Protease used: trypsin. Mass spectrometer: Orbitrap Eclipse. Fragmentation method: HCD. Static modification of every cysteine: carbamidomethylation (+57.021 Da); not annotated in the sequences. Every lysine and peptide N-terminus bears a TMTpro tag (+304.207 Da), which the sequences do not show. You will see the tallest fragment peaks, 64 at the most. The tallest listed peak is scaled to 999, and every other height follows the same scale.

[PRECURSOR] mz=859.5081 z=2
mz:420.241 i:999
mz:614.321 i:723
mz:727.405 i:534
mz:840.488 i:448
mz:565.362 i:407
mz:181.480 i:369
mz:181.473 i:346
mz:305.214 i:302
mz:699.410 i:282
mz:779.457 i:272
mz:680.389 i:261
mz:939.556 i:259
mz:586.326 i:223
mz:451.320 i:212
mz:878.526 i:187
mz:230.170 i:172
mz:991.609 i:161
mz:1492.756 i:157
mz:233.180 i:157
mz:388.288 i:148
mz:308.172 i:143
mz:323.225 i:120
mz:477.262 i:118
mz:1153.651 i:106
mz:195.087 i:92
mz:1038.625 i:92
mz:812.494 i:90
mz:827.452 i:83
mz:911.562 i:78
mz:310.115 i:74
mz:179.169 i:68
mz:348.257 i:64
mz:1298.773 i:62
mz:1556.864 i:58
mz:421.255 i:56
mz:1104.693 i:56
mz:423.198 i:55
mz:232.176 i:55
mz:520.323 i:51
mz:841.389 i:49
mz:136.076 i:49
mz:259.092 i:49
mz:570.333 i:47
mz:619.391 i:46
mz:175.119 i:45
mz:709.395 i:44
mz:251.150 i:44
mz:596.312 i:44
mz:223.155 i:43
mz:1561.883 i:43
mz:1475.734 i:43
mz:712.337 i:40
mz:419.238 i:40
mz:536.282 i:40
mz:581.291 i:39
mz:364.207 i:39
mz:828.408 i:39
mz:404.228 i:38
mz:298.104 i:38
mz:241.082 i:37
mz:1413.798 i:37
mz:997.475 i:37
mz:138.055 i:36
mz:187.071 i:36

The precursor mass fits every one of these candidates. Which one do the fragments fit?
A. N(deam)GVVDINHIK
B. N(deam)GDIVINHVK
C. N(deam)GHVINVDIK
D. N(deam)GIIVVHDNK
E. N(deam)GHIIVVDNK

E, sequence N(deam)GHIIVVDNK.

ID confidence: firm, 99%
Peak labels: 420.241 b(1); 614.321 b(3); 727.405 b(4); 840.488 b(5); 565.362 y(2); 305.214 tag ion; 699.410 a(4); 779.457 y(4); 680.389 y(3); 939.556 b(6); 586.326 a(3); 451.320 y(1); 878.526 y(5); 991.609 y(6); 308.172 internal GHI; 477.262 b(2); 1153.651 b(8); 195.087 internal GH; 1038.625 b(7); 812.494 a(5); 911.562 a(6); 1298.773 y(9); 421.255 internal GHII; 1104.693 y(7); 709.395 b(4)-H2O; 251.150 internal HI; 596.312 b(3)-H2O; 223.155 internal HI-CO